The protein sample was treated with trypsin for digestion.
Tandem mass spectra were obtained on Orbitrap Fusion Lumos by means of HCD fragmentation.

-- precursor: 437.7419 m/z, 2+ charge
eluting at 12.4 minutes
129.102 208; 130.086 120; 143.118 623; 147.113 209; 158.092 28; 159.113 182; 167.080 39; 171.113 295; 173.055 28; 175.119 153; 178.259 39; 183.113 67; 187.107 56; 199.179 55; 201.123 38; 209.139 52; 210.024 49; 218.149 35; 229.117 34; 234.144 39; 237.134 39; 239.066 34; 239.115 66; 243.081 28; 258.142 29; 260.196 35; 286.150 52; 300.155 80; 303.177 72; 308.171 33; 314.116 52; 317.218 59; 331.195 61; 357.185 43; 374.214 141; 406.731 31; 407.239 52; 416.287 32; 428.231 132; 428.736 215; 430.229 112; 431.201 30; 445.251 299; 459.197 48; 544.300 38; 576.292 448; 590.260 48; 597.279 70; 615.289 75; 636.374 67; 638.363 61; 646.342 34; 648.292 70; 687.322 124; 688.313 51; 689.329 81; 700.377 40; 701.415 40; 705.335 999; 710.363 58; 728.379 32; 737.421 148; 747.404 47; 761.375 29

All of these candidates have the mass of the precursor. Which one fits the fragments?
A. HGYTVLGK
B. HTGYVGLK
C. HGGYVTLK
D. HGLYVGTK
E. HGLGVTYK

B.

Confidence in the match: 99%
Peak annotations:
ion	m/z
y1-H2O	129.10
y1-NH3	130.09
y1	147.11
b2	239.12
y2	260.20
y3	317.22
y4	416.29
precursor-H2O^2+	428.74
a4	431.20
b4	459.20
b6-H2O	597.28
b6	615.29
y6	636.37
a7	700.38
b7-H2O	710.36
b7	728.38
y7	737.42
Probably co-isolated: AVEMAAQR, 2+, precursor 438.22. Ions: b2 171.11, y1 175.12, b3 300.16, y2 303.18, y3 374.21, y4 445.25, y5 576.29, y6 705.34